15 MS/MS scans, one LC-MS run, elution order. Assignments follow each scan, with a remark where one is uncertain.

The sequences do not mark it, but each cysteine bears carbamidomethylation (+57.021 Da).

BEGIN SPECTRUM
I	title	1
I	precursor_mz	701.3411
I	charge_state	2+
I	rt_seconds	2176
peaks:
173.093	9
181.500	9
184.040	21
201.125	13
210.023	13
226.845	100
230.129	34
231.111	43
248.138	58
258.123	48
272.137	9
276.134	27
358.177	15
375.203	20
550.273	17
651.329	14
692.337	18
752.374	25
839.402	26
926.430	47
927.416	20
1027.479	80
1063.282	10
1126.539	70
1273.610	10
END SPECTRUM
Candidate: QFVTSSTTFNRGG
Chance of being right: 0.99
Alternatives: none found
Molecular formula: C60H92N18O21
Neutral mass: 1400.668 Da
Annotation:
550.273  y5
651.329  y6
752.374  y7
839.402  y8
926.430  y9
1027.479  y10
1126.539  y11
1273.610  y12
276.134  b2
375.203  b3
272.137  y3-NH3
258.123  b2-H2O
358.177  b3-NH3
248.138  a2
692.337  parent-H2O(2+)
201.125  int(VT)

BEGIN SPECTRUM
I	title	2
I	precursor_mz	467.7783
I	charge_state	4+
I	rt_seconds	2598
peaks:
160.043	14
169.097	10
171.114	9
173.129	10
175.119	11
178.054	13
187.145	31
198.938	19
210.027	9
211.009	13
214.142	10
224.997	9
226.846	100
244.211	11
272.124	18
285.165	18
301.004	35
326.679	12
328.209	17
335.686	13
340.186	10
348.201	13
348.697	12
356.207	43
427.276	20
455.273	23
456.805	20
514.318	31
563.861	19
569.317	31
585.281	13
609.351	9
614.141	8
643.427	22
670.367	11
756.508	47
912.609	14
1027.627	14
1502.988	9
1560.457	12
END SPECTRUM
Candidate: RQAVNTAVDGVIIRNLK as its M+1 isotope
Chance of being right: 0.99
Alternatives: none found
Molecular formula: C80H143N27O24
Neutral mass: 1867.084 Da (M+1 peak)
Annotation:
643.427  y5
756.508  y6
912.609  y8
456.805  y8(2+)
1027.627  y9
514.318  y9(2+)
563.861  y10(2+)
285.165  b2
356.207  b3
455.273  b4
569.317  b5
670.367  b6
335.686  b6(2+)
326.679  b6-H2O(2+)
328.209  a3
427.276  a4
171.114  int(AV)
272.124  int(VDG)

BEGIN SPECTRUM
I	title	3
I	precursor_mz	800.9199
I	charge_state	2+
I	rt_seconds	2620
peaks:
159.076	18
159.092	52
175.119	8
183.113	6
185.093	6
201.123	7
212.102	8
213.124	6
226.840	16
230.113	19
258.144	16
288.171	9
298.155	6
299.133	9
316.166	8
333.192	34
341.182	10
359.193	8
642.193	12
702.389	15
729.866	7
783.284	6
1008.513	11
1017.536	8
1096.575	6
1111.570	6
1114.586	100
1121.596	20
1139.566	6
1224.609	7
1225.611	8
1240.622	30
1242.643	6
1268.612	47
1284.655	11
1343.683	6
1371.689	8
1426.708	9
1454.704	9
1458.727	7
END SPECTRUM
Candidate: SSLAQPLSVLWDER
Chance of being right: 0.70
Alternatives: SIGTANRPMGAGEALR, probability 0.10; something unlisted, probability 0.20
Neutral mass: 1599.825 Da
Annotation (top candidate):
175.119  y1
1017.536  y8
1114.586  y9
1242.643  y10
359.193  b4
1426.708  b13
1096.575  y9-H2O
1225.611  y10-NH3
341.182  b4-H2O
159.092  immonium W

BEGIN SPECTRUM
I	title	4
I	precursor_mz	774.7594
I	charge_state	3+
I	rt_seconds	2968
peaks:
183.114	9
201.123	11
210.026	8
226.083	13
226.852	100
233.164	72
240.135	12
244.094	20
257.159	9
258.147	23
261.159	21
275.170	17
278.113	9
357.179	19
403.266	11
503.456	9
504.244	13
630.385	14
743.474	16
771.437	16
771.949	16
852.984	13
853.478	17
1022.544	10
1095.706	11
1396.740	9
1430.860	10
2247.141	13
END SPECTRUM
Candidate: FLQDIYNSNNQKIINLKQK as its M+1 isotope
Chance of being right: 0.90
Alternatives: none found
Molecular formula: C104H169N29O31
Neutral mass: 2321.256 Da (M+1 peak)
Annotation:
275.170  y2
403.266  y3
630.385  y5
743.474  y6
771.437  y13(2+)
261.159  b2
504.244  b4
257.159  y2-H2O
258.147  y2-NH3
1022.544  y17-NH3(2+)
233.164  a2
244.094  int(QD)
278.113  int(YN)
357.179  int(LQD)

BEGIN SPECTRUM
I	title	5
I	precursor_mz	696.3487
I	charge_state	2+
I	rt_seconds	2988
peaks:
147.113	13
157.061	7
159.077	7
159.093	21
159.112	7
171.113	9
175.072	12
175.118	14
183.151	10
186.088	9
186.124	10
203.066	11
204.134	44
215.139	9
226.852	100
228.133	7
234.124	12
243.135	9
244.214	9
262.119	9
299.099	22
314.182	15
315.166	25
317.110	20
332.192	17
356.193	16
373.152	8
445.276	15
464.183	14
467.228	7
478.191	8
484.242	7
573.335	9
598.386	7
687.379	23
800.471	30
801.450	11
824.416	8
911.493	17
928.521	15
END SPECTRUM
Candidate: N[Deamidated]SNFQLNQLQGK
Chance of being right: 0.98
Alternatives: none found
Molecular formula: C59H94N18O21
Neutral mass: 1390.683 Da
Annotation:
147.113  y1
204.134  y2
332.192  y3
445.276  y4
573.335  y5
687.379  y6
928.521  y8
203.066  b2
317.110  b3
464.183  b4
186.124  y2-H2O
314.182  y3-H2O
315.166  y3-NH3
911.493  y8-NH3
299.099  b3-H2O
175.072  a2
186.088  int(QG)
228.133  int(LN)
234.124  int(NF-CO)
262.119  int(NF)
356.193  int(QLN)

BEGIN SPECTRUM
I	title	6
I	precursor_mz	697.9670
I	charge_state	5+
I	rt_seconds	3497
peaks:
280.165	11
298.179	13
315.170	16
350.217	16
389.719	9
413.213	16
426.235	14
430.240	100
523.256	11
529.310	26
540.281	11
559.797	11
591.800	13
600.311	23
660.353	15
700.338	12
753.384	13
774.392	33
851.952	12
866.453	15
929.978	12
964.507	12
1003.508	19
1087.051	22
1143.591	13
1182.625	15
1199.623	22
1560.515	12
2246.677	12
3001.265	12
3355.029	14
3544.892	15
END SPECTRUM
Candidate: IVHFGTREKLPDSSYQSINIPVTQNMVPSAR as its M+1 isotope
Chance of being right: 0.90
Alternatives: none found
Molecular formula: C153H246N44O47S
Neutral mass: 3484.799 Da (M+1 peak)
Annotation:
430.240  y4
529.310  y5
660.353  y6
774.392  y7
1003.508  y9
1199.623  y11
600.311  y11(2+)
350.217  b3
929.978  b16(2+)
1087.051  b19(2+)
1143.591  b20(2+)
413.213  y4-NH3
591.800  y11-NH3(2+)
426.235  int(PVTQ)
540.281  int(PVTQN)

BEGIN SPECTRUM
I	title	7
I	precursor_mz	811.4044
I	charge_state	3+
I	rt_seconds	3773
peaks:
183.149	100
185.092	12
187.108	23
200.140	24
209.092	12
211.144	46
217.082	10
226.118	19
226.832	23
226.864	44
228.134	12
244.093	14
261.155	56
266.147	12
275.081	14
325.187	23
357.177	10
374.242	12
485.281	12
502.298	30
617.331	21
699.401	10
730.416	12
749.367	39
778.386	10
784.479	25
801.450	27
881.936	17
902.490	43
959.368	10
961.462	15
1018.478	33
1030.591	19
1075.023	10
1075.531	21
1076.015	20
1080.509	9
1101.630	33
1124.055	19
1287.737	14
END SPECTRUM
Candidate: VSPLNCDETESVAKTALDQINK
Chance of being right: 0.99
Alternatives: none found
Molecular formula: C101H170N28O39S
Neutral mass: 2431.191 Da
Annotation:
261.155  y2
374.242  y3
502.298  y4
617.331  y5
730.416  y6
801.450  y7
902.490  y8
1030.591  y9
1101.630  y10
1287.737  y12
961.462  y17(2+)
1018.478  y18(2+)
1075.023  y19(2+)
749.367  y20(3+)
778.386  y21(3+)
187.108  b2
485.281  y4-NH3
266.147  b3-H2O
183.149  int(PL-CO)
185.092  int(SP)
200.140  int(AK)
211.144  int(PL)
217.082  int(ES)
228.134  int(LN)
244.093  int(DQ)
275.081  int(NC)
325.187  int(PLN)
357.177  int(LDQ)
1075.531  y19(2+)+i

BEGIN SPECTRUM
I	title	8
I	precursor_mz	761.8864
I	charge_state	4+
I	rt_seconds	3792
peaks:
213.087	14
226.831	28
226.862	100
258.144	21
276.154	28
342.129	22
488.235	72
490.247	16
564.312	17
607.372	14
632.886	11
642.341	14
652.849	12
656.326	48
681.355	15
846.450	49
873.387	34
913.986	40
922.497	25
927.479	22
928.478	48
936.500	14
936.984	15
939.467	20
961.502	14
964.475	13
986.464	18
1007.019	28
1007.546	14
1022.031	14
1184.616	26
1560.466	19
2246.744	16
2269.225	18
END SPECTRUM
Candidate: QVDTVRPPYPRSIAQYWLGCPAPDEK as its M+1 isotope
Chance of being right: 0.90
Alternatives: none found
Molecular formula: C137H207N37O40S
Neutral mass: 3043.516 Da (M+1 peak)
Annotation:
276.154  y2
488.235  y4
656.326  y6
873.387  y8
986.464  y9
939.467  y24(3+)
936.500  b16(2+)
258.144  y2-H2O
846.450  b15-NH3(2+)
927.479  b16-H2O(2+)
342.129  int(PDE)

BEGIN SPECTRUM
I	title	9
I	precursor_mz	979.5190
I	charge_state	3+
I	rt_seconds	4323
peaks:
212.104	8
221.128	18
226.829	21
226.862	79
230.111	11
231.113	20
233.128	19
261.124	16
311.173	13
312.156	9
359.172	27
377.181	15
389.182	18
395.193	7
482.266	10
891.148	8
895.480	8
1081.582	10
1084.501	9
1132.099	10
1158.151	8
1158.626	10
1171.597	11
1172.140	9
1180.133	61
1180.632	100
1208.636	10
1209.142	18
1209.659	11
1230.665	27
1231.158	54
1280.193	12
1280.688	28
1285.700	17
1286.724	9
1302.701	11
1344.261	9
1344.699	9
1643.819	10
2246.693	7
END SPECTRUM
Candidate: FTQVTPTSLTAQWTAPN[Deamidated]VQLTGYRVR
Chance of being right: 0.40
Alternatives: FTQVTPTSLTAQ[Deamidated]WTAPNVQLTGYRVR, probability 0.40; FTQVTPTSLTAQWTAPNVQ[Deamidated]LTGYRVR, probability 0.05; something unlisted, probability 0.15
Neutral mass: 2935.535 Da
Annotation (top candidate):
895.480  y15(2+)
1081.582  y19(2+)
1132.099  y20(2+)
1180.632  y21(2+)
1231.158  y22(2+)
1280.688  y23(2+)
1344.699  y24(2+)
377.181  b3
1285.700  y11-H2O
231.113  b2-H2O
359.172  b3-H2O
221.128  a2
312.156  int(PN[Deamidated]V)

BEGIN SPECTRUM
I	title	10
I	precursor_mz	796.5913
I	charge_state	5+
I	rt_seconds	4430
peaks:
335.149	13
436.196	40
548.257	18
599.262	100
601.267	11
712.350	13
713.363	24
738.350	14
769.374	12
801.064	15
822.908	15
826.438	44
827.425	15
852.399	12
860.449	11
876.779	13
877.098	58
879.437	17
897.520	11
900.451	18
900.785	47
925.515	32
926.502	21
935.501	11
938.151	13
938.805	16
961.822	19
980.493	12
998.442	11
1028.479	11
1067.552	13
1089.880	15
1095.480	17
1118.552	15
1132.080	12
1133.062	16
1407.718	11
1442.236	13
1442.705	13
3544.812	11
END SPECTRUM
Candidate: RGEQELLVPMSSAYPDRVSFHLDALAPGDGGLYTCR as its M+1 isotope
Chance of being right: 0.90
Alternatives: none found
Molecular formula: C173H269N49O55S2
Neutral mass: 3977.920 Da (M+1 peak)
Annotation:
335.149  y2
436.196  y3
599.262  y4
712.350  y5
769.374  y6
998.442  y9
1095.480  y10
548.257  y10(2+)
713.363  b6
826.438  b7
925.515  b8
1132.080  b20(2+)
876.779  b23(3+)
900.451  b24(3+)
938.151  b25(3+)
1442.236  b26(2+)
961.822  b26(3+)
897.520  a8
900.785  b24(3+)+i

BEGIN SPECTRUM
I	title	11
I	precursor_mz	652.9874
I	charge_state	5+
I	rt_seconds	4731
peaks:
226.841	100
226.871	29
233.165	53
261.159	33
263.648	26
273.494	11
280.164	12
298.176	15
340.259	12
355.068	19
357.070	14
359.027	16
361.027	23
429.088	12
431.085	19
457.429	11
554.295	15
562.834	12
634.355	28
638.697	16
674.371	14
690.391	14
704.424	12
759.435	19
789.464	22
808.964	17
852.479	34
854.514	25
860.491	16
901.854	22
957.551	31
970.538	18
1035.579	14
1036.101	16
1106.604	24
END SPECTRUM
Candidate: LLLFAPSVVHLGVPLSVGLQLHDAPRGQVVK as its M+1 isotope
Chance of being right: 0.90
Alternatives: none found
Molecular formula: C152H251N41O38
Neutral mass: 3259.901 Da (M+1 peak)
Annotation:
854.514  y8
1106.604  y10
674.371  y12(2+)
759.435  y14(2+)
808.964  y15(2+)
852.479  y16(2+)
957.551  y18(2+)
638.697  y18(3+)
1035.579  y20(2+)
340.259  b3
280.164  int(PLS-H2O)
298.176  int(PLS)

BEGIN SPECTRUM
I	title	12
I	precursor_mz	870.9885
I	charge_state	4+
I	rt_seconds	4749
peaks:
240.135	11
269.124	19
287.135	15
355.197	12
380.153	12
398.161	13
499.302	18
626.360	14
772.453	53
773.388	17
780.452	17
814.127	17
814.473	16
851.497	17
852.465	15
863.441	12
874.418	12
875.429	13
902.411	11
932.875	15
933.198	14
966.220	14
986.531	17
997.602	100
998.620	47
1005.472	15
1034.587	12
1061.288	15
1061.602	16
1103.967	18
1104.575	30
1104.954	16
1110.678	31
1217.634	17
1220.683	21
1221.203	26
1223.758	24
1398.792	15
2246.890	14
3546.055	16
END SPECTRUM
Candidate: VAEGTQVIELPFKGDDITMVLILPKPEKSLAK as its M+1 isotope
Chance of being right: 0.35
Alternatives: VAEGTQ[Deamidated]VIELPFKGDDITMVLILPKPEKSLAK, probability 0.25; something unlisted, probability 0.40
Neutral mass: 3479.925 Da (M+1 peak)
Annotation (top candidate):
772.453  y7
997.602  y9
499.302  y9(2+)
1110.678  y10
1223.758  y11
1034.587  y19(2+)
1220.683  y22(2+)
814.127  y22(3+)
1103.967  y30(3+)
269.124  int(GTQ-H2O)
287.135  int(GTQ)
355.197  int(KPE)

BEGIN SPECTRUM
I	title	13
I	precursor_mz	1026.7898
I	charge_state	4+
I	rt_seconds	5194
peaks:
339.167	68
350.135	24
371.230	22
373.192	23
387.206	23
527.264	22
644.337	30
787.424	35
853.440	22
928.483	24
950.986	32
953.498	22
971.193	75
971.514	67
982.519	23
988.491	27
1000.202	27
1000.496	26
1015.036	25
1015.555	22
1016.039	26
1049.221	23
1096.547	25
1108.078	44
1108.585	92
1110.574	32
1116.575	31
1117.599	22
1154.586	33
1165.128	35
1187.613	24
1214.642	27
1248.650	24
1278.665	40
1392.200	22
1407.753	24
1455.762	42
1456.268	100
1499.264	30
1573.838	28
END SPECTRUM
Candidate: ATVVCLISDFSPSGLEVIWKVNDAVTNDRVQTTRPSK as its M+1 isotope
Chance of being right: 0.60
Alternatives: something unlisted, probability 0.40
Neutral mass: 4103.130 Da (M+1 peak)
Annotation:
950.986  y17(2+)
1015.036  y18(2+)
1108.078  y19(2+)
1278.665  y22(2+)
1455.762  y26(2+)
1499.264  y27(2+)
371.230  b4
644.337  b6
1108.585  y19(2+)+i
1456.268  y26(2+)+i

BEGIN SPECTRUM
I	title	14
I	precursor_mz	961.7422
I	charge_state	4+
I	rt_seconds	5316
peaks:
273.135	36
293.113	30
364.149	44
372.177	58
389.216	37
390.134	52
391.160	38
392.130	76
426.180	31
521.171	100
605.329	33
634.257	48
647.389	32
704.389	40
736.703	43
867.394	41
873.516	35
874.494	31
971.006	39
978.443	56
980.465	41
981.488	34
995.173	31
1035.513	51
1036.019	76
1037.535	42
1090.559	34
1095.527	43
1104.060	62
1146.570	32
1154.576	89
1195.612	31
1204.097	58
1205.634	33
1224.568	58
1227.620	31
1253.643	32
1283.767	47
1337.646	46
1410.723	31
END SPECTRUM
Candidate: MMEEIVKYEALVVTHESTIRFLQDIYNSNNQK as its M+1 isotope
Chance of being right: 0.90
Alternatives: none found
Molecular formula: C169H268N44O54S2
Neutral mass: 3842.940 Da (M+1 peak)
Annotation:
389.216  y3
867.394  y7
980.465  y8
1095.527  y9
971.006  y16(2+)
1035.513  y17(2+)
1104.060  y18(2+)
1154.576  y19(2+)
1204.097  y20(2+)
1253.643  y21(2+)
1037.535  y26(3+)
392.130  b3
521.171  b4
634.257  b5
1224.568  b10
1337.646  b11
1195.612  y20-NH3(2+)
293.113  int(YE)
364.149  int(YEA)
372.177  int(EEI)
390.134  int(MEE)
1036.019  y17(2+)+i

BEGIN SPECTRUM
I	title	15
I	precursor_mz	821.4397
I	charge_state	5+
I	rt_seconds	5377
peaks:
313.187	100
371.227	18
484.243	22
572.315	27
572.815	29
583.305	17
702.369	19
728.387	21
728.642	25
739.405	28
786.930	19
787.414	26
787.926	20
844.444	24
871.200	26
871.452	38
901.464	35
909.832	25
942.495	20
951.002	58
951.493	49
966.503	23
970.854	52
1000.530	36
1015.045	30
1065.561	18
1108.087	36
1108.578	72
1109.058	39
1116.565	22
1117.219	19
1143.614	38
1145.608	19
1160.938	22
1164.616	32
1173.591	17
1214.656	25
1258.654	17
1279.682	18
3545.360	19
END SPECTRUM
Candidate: AQLVPLPVSVHVEFAVAATDCVAKEVIDPAKCNLLAEK as its M+1 isotope
Chance of being right: 0.60
Alternatives: something unlisted, probability 0.40
Neutral mass: 4102.162 Da (M+1 peak)
Annotation:
1143.614  y10
572.315  y10(2+)
1258.654  y11
1160.938  y32(3+)
313.187  b3
572.815  y10(2+)+i

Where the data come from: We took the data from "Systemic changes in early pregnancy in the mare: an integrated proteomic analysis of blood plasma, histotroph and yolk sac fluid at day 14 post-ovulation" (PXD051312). The sample was prepared from Equus caballus. Recorded for this sample: health: non-pregnant; time: day 14 post-ovulation. Proteolysis was carried out with trypsin. Fragmentation by HCD.